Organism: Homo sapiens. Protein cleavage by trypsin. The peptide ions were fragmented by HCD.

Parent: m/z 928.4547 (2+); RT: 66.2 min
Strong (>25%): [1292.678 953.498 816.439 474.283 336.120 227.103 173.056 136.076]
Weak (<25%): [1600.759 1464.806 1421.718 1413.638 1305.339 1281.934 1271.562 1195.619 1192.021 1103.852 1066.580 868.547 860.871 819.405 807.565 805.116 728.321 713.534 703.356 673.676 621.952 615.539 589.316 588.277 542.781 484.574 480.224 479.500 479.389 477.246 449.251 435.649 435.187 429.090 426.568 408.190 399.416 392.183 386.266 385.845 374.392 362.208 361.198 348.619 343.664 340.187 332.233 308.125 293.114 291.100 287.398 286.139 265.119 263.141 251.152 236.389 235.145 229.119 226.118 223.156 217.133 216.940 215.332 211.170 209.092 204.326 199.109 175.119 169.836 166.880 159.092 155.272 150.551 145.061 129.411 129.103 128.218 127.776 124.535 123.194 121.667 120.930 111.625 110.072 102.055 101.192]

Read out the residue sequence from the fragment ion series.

Precursor at m/z 928.4547 and 2+, hence neutral mass 1854.895 Da.

Beginning at water plus a proton (19.018), read the y ions from the C-terminus:
y1 175.119: +156.101 = R
y2 361.198: +186.079 = W
y3 474.283: +113.085 = L/I
y4 589.316: +115.033 = D
y5 703.356: +114.040 = N
y6 816.439: +113.083 = L/I
y7 953.498: +137.059 = H
y8 1066.580: +113.082 = L/I
y9 1195.619: +129.039 = E
y10 1292.678: +97.059 = P
y11 1421.718: +129.040 = E
Gap from the last y ion to MH+: 434.18 = a gap that this step does not resolve

The b ladder begins at 1.007 (a proton) and is read from the N-terminus:
b(n) 173.056: +172.049 = a gap consistent with D + G
b(n) 336.120: +163.064 = Y
b(n) 435.187: +99.067 = V

These steps get as far as (172.049 Da)YVEPELHLNDLWR, leaving the gaps open. Mass does not tell L from I, so L stands for either.

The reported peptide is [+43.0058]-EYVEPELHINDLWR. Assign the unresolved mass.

172.049: [+43.0058]-E, 172.048 by calculation
Total: 1854.890 Da calculated, 1854.895 Da from the precursor.

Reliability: confident
Labelled peaks: 336.120 [b2+] | 173.056 [b1+] | 136.076 [immonium Y] | 1292.678 [y10+] | 953.498 [y7+] | 474.283 [y3+] | 816.439 [y6+] | 227.103 [int EP] | 110.072 [immonium H] | 703.356 [y5+] | 175.119 [y1+] | 235.145 [int YV-CO] | 102.055 [immonium E] | 1066.580 [y8+] | 435.187 [b3+] | 145.061 [a1+] | 199.109 [int EP-CO] | 229.119 [int VE] | 477.246 [y7++] | 1421.718 [y11+] | 251.152 [int LH] | 1195.619 [y9+] | 263.141 [int YV] | 392.183 [int YVE] | 361.198 [y2+] | 223.156 [int LH-CO] | 308.125 [a2+] | 340.187 [int PEL] | 209.092 [int EP-H2O] | 159.092 [immonium W] | 589.316 [y4+] | 480.224 [int HIND]